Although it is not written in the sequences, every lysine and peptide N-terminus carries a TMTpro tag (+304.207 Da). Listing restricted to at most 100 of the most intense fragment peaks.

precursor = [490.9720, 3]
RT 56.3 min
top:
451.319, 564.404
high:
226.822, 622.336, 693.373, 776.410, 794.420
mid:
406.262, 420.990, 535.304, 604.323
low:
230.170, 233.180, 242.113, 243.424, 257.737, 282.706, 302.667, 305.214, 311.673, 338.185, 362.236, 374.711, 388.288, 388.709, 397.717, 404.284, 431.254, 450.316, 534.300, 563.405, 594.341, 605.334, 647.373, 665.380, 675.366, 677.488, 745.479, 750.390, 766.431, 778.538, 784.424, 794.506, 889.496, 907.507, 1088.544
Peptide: TESATILK
Estimated probability: 0.99
Modifications: only the fixed ones; Formula: C53[13C]14H117N11[15N]4O20; Precursor error: -0.6 ppm; Share of listed intensity explained: 75%; Cleavages seen: 7 of 7; From protein: CUB domain-containing protein (Bd1137, Q6MNU6); Location: 124-131; Organism: Bdellovibrio bacteriovorus; Stretches of unproven order: none
Peak annotations:
  282.706 y2(2+)
  305.214 whole tag
  406.262 b1
  451.319 y1
  535.304 b2
  564.404 y2
  594.341 a3
  604.323 b3-H2O
  622.336 b3
  665.380 a4
  675.366 b4-H2O
  677.488 y3
  693.373 b4
  766.431 a5
  776.410 b5-H2O
  778.538 y4
  794.420 b5
  889.496 b6-H2O
  907.507 b6

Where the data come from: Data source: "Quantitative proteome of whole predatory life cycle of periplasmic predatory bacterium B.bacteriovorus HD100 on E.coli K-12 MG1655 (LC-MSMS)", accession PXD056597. This sample is of Bdellovibrio bacteriovorus HD100 origin. Sample details: strain: HD100 and K-12 MG1655; material: cell pellet; genotype: wild type; medium: Ca/HEPES buffer. Protease for the digest: trypsin. Instrument: Orbitrap Fusion Lumos.